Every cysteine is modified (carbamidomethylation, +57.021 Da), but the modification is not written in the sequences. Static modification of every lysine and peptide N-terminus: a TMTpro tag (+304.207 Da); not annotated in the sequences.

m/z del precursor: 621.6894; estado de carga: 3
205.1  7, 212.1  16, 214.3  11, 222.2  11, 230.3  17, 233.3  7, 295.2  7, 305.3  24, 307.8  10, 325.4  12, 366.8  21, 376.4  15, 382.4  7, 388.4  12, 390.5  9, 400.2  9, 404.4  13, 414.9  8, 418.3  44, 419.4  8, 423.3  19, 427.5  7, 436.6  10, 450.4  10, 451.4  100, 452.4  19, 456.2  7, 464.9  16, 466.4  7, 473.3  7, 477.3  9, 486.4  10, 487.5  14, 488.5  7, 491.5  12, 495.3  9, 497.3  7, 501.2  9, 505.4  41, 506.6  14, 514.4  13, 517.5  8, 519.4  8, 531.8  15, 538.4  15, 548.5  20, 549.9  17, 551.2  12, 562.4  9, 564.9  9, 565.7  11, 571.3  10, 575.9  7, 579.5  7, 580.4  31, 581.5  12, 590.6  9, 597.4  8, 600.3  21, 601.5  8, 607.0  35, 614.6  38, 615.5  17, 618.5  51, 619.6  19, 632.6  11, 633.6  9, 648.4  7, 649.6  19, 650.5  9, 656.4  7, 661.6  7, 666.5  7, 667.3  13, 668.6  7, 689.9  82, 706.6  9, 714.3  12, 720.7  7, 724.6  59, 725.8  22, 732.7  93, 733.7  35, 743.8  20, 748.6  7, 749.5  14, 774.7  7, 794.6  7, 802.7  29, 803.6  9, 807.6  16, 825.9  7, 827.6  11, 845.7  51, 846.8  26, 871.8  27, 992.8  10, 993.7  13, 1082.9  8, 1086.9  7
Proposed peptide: LSINLFM[+15.9949]GSEK, probability 0.99
Calculated mass: 1862.0469 Da | Error: -0.3 ppm | Intensity explained: 43% | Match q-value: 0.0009 | From protein: VPS35 endosomal protein-sorting factor-like (Vps35l, Q8BWQ6) | Position in protein: 134-144 | Precursor neutral mass: 1862.046 Da | Order not shown by the fragments: G8-S9
Peak identities: 390.5 (a_1); 418.3 (b_1); 419.4 (b_1 isotope); 423.3 (b_5^2); 427.5 (y_5-18^2); 436.6 (y_5^2); 451.4 (y_1); 452.4 (y_1 isotope); 505.4 (b_2); 506.6 (b_2 isotope); 562.4 (y_2-18); 580.4 (y_2); 581.5 (y_2 isotope); 590.6 (a_3); 614.6 (y_8-18^2); 618.5 (b_3); 619.6 (b_3 isotope); 724.6 (y_4); 725.8 (y_4 isotope); 732.7 (b_4); 733.7 (b_4 isotope); 845.7 (b_5); 846.8 (b_5 isotope); 992.8 (b_6)

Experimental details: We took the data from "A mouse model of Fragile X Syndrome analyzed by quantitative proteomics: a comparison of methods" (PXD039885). The sample analysed here came from Mus musculus. Cryopulverized cerebellum lysed by sonication, DTT/CAA, SP3 cleanup and on-bead Trypsin/LysC digestion; TMTpro labeling and high pH reverse phase fractionation; EASY-nLC 1200, 50 cm EASY-Spray column, Orbitrap Eclipse with MS2, SPS-MS3 or RTS-MS3 acquisition. Recorded for this sample: material: cerebellum; tmt mix: wild type and Fmr1 knockout. Protease used: trypsin. The spectra come from Orbitrap Eclipse, and fragmentation was by HCD. The fragment scans are low resolution (about ±0.5 m/z).